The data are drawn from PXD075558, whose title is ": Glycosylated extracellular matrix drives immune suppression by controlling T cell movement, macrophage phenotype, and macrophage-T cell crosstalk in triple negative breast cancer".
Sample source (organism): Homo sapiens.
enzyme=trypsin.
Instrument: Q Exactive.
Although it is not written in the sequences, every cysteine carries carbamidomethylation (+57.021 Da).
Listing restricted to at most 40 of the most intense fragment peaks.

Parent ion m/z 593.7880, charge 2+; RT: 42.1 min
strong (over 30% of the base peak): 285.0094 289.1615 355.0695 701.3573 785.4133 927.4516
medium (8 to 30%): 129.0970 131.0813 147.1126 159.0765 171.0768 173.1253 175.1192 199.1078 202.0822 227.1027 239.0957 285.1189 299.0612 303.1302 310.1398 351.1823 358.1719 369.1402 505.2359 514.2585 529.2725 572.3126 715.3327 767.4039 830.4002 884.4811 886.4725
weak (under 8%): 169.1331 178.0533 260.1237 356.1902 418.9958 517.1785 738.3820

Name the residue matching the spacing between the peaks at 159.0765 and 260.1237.
The separation is 101.0472, consistent with threonine (T) at residue mass 101.0477.

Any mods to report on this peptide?
No, none to report.

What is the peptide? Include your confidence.
SATPEPVTDNR, 0.99

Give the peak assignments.
131.0813 a2, 159.0765 b2, 175.1192 y1, 260.1237 b3, 289.1615 y2, 351.1823 y6^2, 505.2359 y4, 701.3573 y6, 830.4002 y7, 927.4516 y8

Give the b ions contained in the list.
b2 and b3.

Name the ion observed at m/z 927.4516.
m/z 927.4516 is y8: the last 8 residues (PEPVTDNR), charge 1+.